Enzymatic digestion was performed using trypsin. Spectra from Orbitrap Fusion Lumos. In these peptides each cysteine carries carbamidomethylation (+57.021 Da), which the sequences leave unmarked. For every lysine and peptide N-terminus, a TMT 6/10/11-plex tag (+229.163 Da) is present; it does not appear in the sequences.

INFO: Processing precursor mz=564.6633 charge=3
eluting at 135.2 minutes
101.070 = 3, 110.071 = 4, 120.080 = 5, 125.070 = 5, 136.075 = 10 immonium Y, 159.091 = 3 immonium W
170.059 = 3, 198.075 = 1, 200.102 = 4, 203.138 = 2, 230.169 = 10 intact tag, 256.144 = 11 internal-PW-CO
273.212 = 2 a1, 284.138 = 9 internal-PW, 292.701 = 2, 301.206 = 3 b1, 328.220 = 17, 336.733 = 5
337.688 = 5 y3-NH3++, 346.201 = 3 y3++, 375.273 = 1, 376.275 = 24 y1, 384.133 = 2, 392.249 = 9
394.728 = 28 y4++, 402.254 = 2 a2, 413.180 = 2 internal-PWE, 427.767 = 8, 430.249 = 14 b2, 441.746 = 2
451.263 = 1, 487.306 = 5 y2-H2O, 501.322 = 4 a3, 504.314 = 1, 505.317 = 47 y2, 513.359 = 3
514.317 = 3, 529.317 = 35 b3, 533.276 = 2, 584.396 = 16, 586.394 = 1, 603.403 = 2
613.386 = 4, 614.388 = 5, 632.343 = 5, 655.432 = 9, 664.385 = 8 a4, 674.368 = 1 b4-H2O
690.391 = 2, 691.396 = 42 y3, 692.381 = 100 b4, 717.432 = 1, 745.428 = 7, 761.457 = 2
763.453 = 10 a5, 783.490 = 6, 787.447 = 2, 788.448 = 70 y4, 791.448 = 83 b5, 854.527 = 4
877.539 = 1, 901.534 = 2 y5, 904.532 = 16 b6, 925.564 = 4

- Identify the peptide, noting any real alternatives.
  {"AEVYVIPWEK": "99%"}

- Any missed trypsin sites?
  Count: 0.